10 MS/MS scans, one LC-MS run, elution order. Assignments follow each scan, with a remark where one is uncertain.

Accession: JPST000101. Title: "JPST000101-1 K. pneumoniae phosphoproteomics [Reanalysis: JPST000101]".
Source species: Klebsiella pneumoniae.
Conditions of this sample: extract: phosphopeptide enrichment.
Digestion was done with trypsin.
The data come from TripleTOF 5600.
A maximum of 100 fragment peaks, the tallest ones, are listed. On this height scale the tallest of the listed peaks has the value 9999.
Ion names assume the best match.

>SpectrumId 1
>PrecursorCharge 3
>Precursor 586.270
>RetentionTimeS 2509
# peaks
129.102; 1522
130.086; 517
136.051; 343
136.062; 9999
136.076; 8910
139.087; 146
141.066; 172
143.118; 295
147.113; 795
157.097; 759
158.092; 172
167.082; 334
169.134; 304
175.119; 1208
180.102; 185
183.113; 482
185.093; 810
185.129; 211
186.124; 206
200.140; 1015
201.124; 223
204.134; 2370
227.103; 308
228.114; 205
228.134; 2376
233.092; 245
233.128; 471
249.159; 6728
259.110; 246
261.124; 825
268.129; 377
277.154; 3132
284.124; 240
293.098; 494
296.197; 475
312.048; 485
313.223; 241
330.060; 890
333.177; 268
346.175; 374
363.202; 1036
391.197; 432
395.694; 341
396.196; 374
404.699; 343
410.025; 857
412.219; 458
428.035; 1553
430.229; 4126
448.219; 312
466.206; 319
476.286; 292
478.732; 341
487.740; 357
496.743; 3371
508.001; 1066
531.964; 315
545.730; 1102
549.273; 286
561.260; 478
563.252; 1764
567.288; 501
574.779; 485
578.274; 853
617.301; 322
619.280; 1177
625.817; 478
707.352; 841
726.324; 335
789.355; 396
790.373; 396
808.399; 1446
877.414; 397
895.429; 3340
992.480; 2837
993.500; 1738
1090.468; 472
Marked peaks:
- 147.113: y1
- 204.134: y2
- 333.177: y3
- 430.229: y4
- 567.288: y5
- 545.730: y10^2
- 228.134: b3
- 391.197: b4
- 129.102: y1-18
- 130.086: y1-17
- 186.124: y2-18
- 412.219: y4-18
- 549.273: y5-18
- 707.352: y7-98
- 808.399: y8-98
- 404.699: y8-98^2
- 895.429: y9-98
- 448.219: y9-98^2
- 992.480: y10-98
- 496.743: y10-98^2
- 578.274: y11-98^2
- 200.140: a3
- 363.202: a4
- 157.097: int PS-28
- 167.082: int PS-18
- 185.093: int PS
- 227.103: int PE
- 233.128: int YP-28
- 249.159: int IY-28
- 261.124: int YP
- 277.154: int IY
- 284.124: int PEG
- 136.076: immonium Y
Candidate: GGIYLYPSTAS(+79.97)HPEGK
Certainty: moderate
Other contenders: GGIYLYPST(+79.97)ASHPEGK [very weak]

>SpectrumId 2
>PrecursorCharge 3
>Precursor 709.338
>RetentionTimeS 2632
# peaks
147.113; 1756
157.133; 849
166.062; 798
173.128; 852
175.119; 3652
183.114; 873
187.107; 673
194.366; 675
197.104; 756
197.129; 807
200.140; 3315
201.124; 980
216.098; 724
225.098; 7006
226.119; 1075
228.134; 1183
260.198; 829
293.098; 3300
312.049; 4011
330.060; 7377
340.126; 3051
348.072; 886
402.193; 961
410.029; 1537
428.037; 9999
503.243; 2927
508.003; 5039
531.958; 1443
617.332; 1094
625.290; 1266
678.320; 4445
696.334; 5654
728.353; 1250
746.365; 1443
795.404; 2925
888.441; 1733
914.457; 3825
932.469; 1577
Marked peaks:
- 147.113: y1
- 225.098: b2
- 340.126: b3
- 625.290: b6
- 696.334: b7
- 795.404: b8
- 402.193: y4-98
- 503.243: y5-98
- 746.365: y7-98
- 932.469: y9-98
- 678.320: b7-18
- 197.104: a2
Candidate: SHDALTAVTSLSVDKTS(+79.97)GEK
Certainty: moderate
Other contenders: SHDALTAVTSLSVDKT(+79.97)SGEK [very weak]

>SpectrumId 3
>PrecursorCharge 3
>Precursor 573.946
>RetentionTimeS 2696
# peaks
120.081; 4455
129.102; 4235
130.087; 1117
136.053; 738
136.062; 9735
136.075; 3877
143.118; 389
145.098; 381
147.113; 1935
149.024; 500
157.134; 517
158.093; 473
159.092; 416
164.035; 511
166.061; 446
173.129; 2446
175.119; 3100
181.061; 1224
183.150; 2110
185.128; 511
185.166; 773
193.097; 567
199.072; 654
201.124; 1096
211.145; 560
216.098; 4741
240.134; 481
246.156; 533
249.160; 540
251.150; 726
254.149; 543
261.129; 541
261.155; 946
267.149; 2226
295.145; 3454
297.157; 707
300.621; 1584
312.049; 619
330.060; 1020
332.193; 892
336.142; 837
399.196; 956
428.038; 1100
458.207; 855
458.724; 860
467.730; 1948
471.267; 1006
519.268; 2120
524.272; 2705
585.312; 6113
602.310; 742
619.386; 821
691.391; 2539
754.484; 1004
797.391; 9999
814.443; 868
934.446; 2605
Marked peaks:
- 175.119: y1
- 246.156: y2
- 471.267: y4
- 585.312: y5
- 797.391: y7
- 399.196: y7^2
- 934.446: y8
- 467.730: y8^2
- 524.272: y9^2
- 216.098: b2
- 158.093: y1-17
- 458.724: y8-18^2
- 199.072: b2-17
- 251.150: int IH
- 267.149: int FF-28
- 295.145: int FF
- 297.157: int PQA
- 458.207: int FFY
- 120.081: immonium F
- 136.075: immonium Y
Candidate: SQFFYIHPDNPQAR
Certainty: very strong
Intensity explained: 52%
Order not shown by the fragments: S1-Q2, F3-Y5, P8-D9, P11-Q12

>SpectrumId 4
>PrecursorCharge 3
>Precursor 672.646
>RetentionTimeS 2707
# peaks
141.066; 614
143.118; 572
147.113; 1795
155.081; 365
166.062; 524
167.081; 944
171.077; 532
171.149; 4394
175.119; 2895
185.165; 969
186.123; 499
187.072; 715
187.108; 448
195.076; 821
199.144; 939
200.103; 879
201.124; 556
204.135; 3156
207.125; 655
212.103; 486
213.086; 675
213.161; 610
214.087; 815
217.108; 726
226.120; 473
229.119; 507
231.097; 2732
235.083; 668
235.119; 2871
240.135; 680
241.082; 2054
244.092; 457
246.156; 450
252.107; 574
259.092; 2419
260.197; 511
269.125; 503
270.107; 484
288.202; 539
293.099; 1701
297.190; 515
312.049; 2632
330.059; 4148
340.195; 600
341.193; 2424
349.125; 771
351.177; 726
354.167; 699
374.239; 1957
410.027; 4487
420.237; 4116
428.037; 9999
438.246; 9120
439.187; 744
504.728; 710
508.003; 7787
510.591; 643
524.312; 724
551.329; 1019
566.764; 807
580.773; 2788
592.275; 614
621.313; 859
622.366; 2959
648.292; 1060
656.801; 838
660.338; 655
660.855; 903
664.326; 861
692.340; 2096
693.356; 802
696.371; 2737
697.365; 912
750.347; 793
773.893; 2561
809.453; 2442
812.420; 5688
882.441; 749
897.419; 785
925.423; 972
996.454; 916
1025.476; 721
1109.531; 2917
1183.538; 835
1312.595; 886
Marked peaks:
- 147.113: y1
- 204.135: y2
- 341.193: y3
- 438.246: y4
- 551.329: y5
- 622.366: y6
- 660.338: y12^2
- 259.092: b2
- 186.123: y2-18
- 187.108: y2-17
- 420.237: y4-18
- 773.893: y15-98^2
- 241.082: b2-18
- 354.167: b3-18
- 231.097: a2
Candidate: EELGS(+79.97)TGFENHIAIPHGK
Certainty: moderate
Other contenders: EELGST(+79.97)GFENHIAIPHGK [very weak]

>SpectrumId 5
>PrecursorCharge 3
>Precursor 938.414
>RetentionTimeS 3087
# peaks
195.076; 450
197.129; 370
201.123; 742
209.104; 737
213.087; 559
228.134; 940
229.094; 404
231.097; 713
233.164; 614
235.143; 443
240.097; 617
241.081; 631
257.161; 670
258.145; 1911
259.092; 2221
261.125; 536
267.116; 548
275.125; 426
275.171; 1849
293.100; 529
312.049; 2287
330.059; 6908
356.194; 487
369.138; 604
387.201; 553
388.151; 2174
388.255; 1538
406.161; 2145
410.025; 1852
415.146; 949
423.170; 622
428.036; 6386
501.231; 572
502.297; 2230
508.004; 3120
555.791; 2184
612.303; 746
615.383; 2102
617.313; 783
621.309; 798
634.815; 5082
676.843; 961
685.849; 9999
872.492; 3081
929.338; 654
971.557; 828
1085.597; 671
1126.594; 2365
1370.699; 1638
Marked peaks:
- 275.171: y2
- 388.255: y3
- 502.297: y4
- 615.383: y5
- 872.492: y7
- 971.557: y8
- 1085.597: y9
- 259.092: b2
- 406.161: b3
- 257.161: y2-18
- 258.145: y2-17
- 241.081: b2-18
- 388.151: b3-18
- 501.231: b4-18
- 231.097: a2
- 356.194: int QLN
- 415.146: int PDSD
Candidate: EEFLANNPDSDEES(+79.97)ANVEQLNIQK
Certainty: weak
Other contenders: EEFLANNPDS(+79.97)DEESANVEQLNIQK [very weak]

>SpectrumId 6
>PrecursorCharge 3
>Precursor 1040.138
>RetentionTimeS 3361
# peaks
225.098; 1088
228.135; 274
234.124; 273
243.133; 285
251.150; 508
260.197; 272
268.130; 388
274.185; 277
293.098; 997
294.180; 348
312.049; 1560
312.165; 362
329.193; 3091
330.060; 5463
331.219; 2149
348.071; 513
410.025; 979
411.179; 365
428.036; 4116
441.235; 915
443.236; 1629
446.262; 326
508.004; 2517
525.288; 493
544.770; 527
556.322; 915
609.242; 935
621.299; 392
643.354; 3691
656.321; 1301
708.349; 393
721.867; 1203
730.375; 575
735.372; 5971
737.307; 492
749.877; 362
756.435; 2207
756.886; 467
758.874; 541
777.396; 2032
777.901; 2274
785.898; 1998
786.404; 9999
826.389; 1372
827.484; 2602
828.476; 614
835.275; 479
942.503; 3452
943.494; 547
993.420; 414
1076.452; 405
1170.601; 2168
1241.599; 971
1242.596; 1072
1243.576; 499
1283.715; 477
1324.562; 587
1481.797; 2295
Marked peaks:
- 329.193: y3
- 443.236: y4
- 556.322: y5
- 643.354: y6
- 756.435: y7
- 827.484: y8
- 942.503: y9
- 1170.601: y11
- 1481.797: y14
- 225.098: b2
- 411.179: b3
- 835.275: b6
- 312.165: y3-17
- 609.242: b5-98
- 737.307: b6-98
- 993.420: b8-98
- 1324.562: b11-98
- 441.235: int PTLE
Candidate: SHWS(+79.97)EQQQTTEAGSPTLEVDALSLNPGR
Certainty: strong
Intensity explained: 33%
Order not shown by the fragments: S1-H2, S4-Q6, Q7-S14, P15-L17, E18-V19, P26-R28

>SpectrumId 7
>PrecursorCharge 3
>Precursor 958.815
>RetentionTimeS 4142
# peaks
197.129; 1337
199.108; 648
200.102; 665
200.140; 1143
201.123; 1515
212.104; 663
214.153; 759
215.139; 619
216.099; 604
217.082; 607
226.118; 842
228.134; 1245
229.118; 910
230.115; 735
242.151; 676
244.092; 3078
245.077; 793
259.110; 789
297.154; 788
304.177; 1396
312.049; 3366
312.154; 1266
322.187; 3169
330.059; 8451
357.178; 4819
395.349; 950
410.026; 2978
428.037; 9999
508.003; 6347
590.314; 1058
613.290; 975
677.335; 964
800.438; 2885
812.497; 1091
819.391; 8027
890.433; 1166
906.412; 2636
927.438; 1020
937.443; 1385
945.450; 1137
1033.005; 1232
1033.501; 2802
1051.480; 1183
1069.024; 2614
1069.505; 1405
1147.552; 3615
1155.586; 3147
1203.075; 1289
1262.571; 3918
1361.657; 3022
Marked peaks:
- 590.314: y5
- 819.391: y7
- 906.412: y8
- 1147.552: y10
- 1262.571: y11
- 1361.657: y12
- 1203.075: y22^2
- 229.118: b2
- 357.178: b3
- 1069.505: b10-18
- 201.123: a2
Candidate: IDQLSSDVQTLNAKVDQLSNDVNAMR
Certainty: strong
Intensity explained: 30%
Order not shown by the fragments: I1-D2, S5-K14, Q17-L18, N20-D21, V22-R26

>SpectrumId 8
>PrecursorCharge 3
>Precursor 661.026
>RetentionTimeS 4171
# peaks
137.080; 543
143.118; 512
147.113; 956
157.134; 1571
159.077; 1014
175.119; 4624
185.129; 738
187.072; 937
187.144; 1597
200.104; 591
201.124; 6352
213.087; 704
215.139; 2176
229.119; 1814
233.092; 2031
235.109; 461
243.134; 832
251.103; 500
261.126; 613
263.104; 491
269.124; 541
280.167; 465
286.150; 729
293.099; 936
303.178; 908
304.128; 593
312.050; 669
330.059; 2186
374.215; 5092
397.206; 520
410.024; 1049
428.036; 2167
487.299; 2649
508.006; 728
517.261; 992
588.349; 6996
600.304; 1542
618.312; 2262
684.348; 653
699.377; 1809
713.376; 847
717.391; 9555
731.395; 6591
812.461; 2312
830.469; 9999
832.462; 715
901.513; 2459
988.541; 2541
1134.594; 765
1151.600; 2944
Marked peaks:
- 175.119: y1
- 303.178: y2
- 374.215: y3
- 487.299: y4
- 588.349: y5
- 717.391: y6
- 901.513: y8
- 988.541: y9
- 517.261: b5
- 618.312: b6
- 731.395: b7
- 830.469: b8
- 1151.600: b11
- 286.150: y2-17
- 699.377: y6-18
- 1134.594: y10-17
- 600.304: b6-18
- 713.376: b7-18
- 812.461: b8-18
- 157.134: int AL-28
- 159.077: int SA
- 185.129: int AL
- 187.144: int TI-28
- 200.104: int AQ
- 215.139: int TI
- 233.092: int YS-18
- 243.134: int LE
- 251.103: int YS
Candidate: KSTAETIVYSALETLAQR
Certainty: very strong
Intensity explained: 76%
Order not shown by the fragments: K1-E5

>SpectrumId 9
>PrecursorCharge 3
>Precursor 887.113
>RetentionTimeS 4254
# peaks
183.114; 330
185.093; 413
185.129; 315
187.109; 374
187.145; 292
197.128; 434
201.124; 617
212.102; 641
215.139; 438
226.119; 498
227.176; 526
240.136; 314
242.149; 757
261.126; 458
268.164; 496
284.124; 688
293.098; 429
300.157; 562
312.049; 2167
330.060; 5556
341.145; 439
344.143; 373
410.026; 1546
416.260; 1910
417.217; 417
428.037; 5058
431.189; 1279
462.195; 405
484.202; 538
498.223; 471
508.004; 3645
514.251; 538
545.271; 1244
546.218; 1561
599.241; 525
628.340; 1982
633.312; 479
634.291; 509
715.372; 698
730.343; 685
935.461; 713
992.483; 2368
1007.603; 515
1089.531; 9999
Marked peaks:
- 416.260: y3
- 628.340: y5
- 715.372: y6
- 935.461: y8
- 992.483: y9
- 1089.531: y10
- 545.271: y10^2
- 185.129: b2
- 300.157: b3
- 514.251: b5
- 212.102: int PGG
- 268.164: int LPG
- 284.124: int PGE
- 341.145: int PDQ
- 546.218: int PGEFD
Candidate: AIDDVTPGEFDALLLPGGYSPDQLR
Certainty: strong
Intensity explained: 45%
Order not shown by the fragments: A1-I2, D4-V5, T6-L15, G18-Y19, P21-D22, Q23-R25

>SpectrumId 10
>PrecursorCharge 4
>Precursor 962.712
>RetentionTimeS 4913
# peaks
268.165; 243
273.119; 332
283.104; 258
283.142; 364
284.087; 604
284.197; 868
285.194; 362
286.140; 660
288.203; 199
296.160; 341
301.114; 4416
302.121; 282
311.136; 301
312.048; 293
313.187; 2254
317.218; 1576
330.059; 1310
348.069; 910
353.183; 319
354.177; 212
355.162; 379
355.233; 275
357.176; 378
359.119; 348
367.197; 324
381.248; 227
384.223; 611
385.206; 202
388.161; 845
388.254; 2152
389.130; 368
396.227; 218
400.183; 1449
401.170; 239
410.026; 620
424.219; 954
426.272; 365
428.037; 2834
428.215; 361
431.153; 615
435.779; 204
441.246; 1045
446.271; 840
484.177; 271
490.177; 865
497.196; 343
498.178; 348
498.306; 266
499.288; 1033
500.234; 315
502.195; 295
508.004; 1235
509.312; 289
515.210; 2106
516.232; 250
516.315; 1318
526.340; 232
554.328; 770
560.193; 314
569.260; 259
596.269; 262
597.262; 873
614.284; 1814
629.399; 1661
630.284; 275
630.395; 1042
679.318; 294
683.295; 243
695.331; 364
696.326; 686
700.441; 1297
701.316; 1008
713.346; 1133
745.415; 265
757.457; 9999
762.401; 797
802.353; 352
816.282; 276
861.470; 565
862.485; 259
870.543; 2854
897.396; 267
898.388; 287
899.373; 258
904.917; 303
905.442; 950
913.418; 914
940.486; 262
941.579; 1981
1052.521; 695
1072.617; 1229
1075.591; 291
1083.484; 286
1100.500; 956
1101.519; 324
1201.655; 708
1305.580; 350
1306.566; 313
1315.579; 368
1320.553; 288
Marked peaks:
- 317.218: y3
- 388.254: y4
- 516.315: y5
- 629.399: y6
- 700.441: y7
- 757.457: y8
- 870.543: y9
- 435.779: y9^2
- 941.579: y10
- 1072.617: y11
- 1201.655: y12
- 905.442: y35^4
- 301.114: b3
- 400.183: b4
- 515.210: b5
- 614.284: b6
- 713.346: b7
- 1100.500: b10
- 499.288: y5-17
- 283.104: b3-18
- 284.087: b3-17
- 497.196: b5-18
- 498.178: b5-17
- 596.269: b6-18
- 695.331: b7-18
- 696.326: b7-17
- 897.396: b9-17
- 1083.484: b10-17
- 273.119: a3
- 286.140: int DAV
- 313.187: int IQA
- 355.233: int IGAL
- 357.176: int DIQ
- 359.119: int NDE
- 384.223: int QAIA
- 385.206: int AVDV
- 388.161: int SNW
- 389.130: int SGED
- 401.170: int DAVD
- 426.272: int IQAI
- 428.215: int DIQA
- 431.153: int SNND
Candidate: NDAVDVVSNWMTSGEDIQAIASNNDEMAIGALQALGK
Certainty: strong
Intensity explained: 63%
Order not shown by the fragments: N1-D2, S8-W10, M11-D25, L35-K37